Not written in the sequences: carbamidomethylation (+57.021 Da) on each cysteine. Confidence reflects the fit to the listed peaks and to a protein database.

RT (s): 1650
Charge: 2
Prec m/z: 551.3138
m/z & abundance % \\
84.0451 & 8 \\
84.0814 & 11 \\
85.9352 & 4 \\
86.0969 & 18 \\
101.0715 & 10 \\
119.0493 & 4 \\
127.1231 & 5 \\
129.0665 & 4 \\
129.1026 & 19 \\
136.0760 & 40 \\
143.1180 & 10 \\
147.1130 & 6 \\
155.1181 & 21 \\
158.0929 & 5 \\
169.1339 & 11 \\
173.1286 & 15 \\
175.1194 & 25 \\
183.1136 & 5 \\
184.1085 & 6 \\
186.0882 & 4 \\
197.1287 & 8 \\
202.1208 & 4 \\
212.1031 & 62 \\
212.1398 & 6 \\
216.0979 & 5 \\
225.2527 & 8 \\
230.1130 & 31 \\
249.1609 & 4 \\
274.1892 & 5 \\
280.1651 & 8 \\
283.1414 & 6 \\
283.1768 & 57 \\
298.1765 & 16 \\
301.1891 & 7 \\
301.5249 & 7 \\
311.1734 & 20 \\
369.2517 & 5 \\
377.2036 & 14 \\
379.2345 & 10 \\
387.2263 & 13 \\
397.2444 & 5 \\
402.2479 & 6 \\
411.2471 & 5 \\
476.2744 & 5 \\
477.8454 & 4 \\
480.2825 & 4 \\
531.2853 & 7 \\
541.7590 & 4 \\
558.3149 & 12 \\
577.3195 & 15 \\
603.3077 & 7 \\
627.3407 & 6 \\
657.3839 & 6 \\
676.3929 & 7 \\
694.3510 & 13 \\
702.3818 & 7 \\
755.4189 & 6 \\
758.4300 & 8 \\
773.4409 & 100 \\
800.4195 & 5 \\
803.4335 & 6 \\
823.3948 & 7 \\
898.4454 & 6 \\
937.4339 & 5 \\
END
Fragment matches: imm E-H2O 84.0451 | imm K-NH3 84.0814 | a2 101.0715 | b2 129.0665 | y1-H2O 129.1026 | y1 147.1130 | a3 202.1208 | b3-H2O 212.1031 | b3 230.1130 | int TVP-H2O 280.1651 | int TVP 298.1765 | b4-H2O 311.1734 | y3 377.2036 | y7++ 387.2263 | int TVPV 397.2444 | y4 476.2744 | y5 577.3195 | y6 676.3929 | y7-H2O 755.4189 | y7 773.4409
Rank 1: AGTVPVTVTEK (near certain)
Chemical formula: C48H84N12O17; Theoretical neutral mass: 1100.6077 Da; Explained intensity: 46%; Bond coverage: 8 of 10; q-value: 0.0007; Order not shown by the fragments: A1-G2, T9-E10
Probable co-eluting peptide: YNEYENLR, 2+, precursor 550.76. Ions: y1 175.1194 | y3 402.2479 | y4 531.2853 | y5 694.3510 | y6 823.3948 | y7 937.4339

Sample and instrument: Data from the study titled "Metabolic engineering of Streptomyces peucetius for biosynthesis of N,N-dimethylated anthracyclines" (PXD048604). Sampled organism(s): Streptomyces peucetius subsp. caesius. The proteins had been digested by trypsin. Instrument: Q Exactive HF; fragmentation: HCD.